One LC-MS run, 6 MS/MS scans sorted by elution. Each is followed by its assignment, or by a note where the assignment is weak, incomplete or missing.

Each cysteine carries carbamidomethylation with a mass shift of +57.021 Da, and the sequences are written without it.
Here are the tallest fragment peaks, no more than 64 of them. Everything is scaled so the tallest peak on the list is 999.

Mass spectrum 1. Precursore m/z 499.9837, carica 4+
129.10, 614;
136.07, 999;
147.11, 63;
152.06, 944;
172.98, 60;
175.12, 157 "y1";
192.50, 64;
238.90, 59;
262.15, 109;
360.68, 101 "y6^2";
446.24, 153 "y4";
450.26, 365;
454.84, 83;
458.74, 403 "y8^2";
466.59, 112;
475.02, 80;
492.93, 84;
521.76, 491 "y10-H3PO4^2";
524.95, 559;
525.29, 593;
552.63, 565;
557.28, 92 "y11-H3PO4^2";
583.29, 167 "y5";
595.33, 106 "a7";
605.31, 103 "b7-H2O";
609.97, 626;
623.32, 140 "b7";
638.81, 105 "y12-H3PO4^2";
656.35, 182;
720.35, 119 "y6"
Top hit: AGGRPPSYAGS(+79.97)PVHHAAER
Reliability: high
Chemical formula: C82H126N29O28P; Calculated mass: 1995.9065 Da; Residues whose order the peaks leave open: A1-S7, Y8-S11, P12-V13, A16-E18

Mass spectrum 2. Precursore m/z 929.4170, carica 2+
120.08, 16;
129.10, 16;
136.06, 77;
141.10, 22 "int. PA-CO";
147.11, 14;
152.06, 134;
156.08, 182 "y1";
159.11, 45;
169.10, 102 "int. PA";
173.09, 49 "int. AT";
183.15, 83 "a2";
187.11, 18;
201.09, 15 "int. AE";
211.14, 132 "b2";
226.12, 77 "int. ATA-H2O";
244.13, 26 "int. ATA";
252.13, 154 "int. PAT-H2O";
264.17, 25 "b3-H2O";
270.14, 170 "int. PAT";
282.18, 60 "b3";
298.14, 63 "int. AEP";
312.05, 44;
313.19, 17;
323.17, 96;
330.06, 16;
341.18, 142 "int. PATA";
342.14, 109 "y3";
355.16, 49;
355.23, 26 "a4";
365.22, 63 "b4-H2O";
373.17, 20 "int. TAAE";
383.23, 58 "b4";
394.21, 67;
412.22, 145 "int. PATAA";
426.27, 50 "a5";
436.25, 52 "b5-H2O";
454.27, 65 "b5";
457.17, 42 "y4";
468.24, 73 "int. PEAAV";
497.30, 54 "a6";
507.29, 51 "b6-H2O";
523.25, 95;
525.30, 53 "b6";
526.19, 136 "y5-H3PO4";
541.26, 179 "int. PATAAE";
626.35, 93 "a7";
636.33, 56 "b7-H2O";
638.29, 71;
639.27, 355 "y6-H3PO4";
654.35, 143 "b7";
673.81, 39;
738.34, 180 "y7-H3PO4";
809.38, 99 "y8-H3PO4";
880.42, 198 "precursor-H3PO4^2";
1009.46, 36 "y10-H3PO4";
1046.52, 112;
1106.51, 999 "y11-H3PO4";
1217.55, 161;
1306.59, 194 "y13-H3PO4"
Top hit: LPATAAEPEAAVIS(+79.97)N(+0.98)GEH
Reliability: high
Chemical formula: C76H121N20O32P; Calculated mass: 1856.8193 Da; Residues whose order the peaks leave open: L1-P2, P8-S14, G16-E17

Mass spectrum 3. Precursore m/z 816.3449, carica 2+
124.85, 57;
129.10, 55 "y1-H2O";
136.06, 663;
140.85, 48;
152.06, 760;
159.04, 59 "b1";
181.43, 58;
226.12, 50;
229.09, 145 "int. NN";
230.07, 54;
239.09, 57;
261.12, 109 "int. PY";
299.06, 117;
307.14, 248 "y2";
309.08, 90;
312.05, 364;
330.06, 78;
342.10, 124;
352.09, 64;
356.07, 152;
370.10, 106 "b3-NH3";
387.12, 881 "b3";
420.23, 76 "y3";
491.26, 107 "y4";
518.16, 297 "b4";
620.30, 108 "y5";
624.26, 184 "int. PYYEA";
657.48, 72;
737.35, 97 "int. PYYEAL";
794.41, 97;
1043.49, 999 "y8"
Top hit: (+43.01)-DNNMAPYYEALCK
Reliability: moderate

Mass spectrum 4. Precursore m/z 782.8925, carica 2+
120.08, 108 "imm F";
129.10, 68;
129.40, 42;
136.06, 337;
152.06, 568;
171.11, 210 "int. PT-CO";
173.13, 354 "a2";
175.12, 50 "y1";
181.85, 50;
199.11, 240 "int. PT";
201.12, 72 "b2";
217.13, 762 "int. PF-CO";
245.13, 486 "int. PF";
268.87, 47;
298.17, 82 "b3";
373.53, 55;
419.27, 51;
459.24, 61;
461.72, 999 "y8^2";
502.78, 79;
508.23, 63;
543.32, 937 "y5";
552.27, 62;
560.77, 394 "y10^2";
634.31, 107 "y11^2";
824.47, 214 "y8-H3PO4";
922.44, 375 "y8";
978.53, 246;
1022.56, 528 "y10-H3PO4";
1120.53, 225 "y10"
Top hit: SIPFPTPTT(+79.97)PLTGR
Reliability: moderate
Other candidates: SIPFPTPT(+79.97)TPLTGR (very low)
The fragments leave the site open.

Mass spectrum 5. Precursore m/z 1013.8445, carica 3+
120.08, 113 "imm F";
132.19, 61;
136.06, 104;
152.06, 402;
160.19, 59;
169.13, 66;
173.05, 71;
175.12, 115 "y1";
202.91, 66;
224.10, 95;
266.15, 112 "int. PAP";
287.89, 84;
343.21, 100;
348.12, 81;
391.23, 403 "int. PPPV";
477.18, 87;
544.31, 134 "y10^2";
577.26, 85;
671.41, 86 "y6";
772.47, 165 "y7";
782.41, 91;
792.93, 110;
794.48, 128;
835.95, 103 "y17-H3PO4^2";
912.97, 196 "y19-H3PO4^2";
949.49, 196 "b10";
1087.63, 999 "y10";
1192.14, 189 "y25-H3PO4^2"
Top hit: LGSAETPPPVPAPGSPVSGSS(+79.97)PFATQVGVIR
Reliability: low
Other candidates: LGSAETPPPVPAPGS(+79.97)PVSGSSPFATQVGVIR (very low); LGSAETPPPVPAPGSPVS(+79.97)GSSPFATQVGVIR (very low); LGSAETPPPVPAPGSPVSGS(+79.97)SPFATQVGVIR (very low)
The fragments leave the site open.

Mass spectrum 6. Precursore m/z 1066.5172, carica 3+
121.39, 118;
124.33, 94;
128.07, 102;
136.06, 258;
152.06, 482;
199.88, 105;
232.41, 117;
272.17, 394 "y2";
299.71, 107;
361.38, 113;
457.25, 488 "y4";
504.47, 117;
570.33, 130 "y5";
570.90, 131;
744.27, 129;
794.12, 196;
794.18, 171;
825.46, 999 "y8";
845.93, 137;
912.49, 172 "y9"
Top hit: ISVMQSPLVGVTSTPGTGQS(+79.97)MFSPASIGQPR
Reliability: very low
Other candidates: ISVMQS(+79.97)PLVGVTSTPGTGQSMFSPASIGQPR (very low); ISVMQSPLVGVTST(+79.97)PGTGQSMFSPASIGQPR (very low)
The fragments leave the site open.

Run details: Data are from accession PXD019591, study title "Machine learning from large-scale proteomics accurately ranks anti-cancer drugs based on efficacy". Species of origin: Homo sapiens. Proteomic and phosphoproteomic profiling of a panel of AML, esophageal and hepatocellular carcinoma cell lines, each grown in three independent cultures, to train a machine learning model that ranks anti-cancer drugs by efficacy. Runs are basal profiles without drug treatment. Protein cleavage by trypsin. Tandem mass spectra were obtained on Q Exactive Plus.